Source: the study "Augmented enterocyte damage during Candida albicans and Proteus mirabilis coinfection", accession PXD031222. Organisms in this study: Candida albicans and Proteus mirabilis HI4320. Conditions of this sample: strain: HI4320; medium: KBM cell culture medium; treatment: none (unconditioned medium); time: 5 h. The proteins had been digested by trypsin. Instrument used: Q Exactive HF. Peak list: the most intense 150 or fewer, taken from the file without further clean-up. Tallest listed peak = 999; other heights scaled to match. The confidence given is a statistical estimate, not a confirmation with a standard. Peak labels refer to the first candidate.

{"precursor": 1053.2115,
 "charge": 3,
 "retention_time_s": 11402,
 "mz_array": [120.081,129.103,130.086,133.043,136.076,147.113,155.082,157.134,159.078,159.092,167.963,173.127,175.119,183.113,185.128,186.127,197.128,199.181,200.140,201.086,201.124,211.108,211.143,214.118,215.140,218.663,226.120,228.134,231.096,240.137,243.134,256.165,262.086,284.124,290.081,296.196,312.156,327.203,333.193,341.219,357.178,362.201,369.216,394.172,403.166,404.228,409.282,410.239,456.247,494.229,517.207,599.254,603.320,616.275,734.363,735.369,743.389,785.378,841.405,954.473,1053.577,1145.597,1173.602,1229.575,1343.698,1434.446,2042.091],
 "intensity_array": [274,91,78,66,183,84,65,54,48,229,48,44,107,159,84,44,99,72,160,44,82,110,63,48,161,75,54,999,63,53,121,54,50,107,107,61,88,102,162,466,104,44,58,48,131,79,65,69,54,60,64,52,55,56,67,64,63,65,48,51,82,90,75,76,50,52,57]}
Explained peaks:
- 147.113: y_1 +K
- 333.193: y_2 +W
- 404.228: y_3 +A
- 603.320: y_5 +QA
- 734.363: y_6 +M
- 228.134: b_2 +LN
- 341.219: b_3 +L
- 129.103: y_1-H2O
- 130.086: y_1-NH3
- 211.108: b_2-NH3
- 200.140: a_2
- 197.128: internal TI-H2O
- 214.118: internal NV
- 215.140: internal TI
- 243.134: internal EL
- 262.086: internal C[Carbamidomethyl]E-CO
- 290.081: internal C[Carbamidomethyl]E
- 327.203: internal LNV
- 357.178: internal ELN
- 403.166: internal LC[Carbamidomethyl]E
- 456.247: internal ELNV
- 517.207: internal C[Carbamidomethyl]ELN
- 133.043: immonium C(cam)
- 136.076: immonium Y
- 159.092: immonium W
- 735.369: y_6 13C
Call: LNLLC[Carbamidomethyl]ELNVIEQVYNLGHSTIMQAAWK
Certainty: 90%
Share of listed intensity explained: 58%
Protein match: Carbonic anhydrase (can, B4EU99)
Species: Proteus mirabilis
Measured neutral mass: 3156.613 Da
Residues whose order the peaks leave open: L1-N2, L4-I21, Q23-A24